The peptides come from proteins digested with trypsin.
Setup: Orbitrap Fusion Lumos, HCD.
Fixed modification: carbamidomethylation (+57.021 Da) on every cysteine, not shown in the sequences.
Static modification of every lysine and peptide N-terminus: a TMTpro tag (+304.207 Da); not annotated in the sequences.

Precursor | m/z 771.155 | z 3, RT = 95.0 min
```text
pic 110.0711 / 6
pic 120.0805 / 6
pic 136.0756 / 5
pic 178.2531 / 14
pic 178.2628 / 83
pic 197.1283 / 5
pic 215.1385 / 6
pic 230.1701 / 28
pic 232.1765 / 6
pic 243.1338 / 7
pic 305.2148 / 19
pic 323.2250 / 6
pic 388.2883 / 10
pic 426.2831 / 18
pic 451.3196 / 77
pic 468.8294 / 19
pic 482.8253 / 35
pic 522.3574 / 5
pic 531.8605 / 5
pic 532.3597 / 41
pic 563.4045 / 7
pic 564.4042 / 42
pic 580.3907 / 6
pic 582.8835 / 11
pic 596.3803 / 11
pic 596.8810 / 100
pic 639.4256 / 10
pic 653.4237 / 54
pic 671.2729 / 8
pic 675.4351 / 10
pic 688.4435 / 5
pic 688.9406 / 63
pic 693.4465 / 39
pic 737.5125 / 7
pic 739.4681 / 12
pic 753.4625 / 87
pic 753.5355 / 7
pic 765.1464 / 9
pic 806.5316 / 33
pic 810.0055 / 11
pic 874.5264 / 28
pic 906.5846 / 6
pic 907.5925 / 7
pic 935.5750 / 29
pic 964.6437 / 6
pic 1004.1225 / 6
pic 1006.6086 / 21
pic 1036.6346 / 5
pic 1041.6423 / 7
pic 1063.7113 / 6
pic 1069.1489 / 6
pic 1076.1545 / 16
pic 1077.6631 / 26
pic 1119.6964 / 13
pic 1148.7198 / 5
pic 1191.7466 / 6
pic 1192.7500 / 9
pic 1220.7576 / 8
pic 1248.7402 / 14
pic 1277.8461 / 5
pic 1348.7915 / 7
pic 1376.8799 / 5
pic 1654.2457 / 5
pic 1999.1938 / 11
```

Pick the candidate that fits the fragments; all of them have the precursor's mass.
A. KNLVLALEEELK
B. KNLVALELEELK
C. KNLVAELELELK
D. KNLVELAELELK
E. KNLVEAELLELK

D, i.e. KNLVELAELELK. Matched b and y fragment ions: 12 for A, 15 for B, 17 for C, 22 for D and 17 for E.

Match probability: 99%
Peak annotations: 451.3196 y1, 564.4042 y2, 693.4465 y3, 806.5316 y4, 935.5750 y5, 1006.6086 y6, 1119.6964 y7, 1248.7402 y8, 737.5125 b1, 426.2831 b2++, 964.6437 b3, 482.8253 b3++, 1063.7113 b4, 532.3597 b4++, 1192.7500 b5, 596.8810 b5++, 653.4237 b6++, 1376.8799 b7, 688.9406 b7++, 753.4625 b8++, 810.0055 b9++, 874.5264 b10++, 675.4351 y3-H2O, 765.1464 prec-H2O+++, 215.1385 internal EL-CO, 243.1338 internal EL, 305.2148 cleaved tag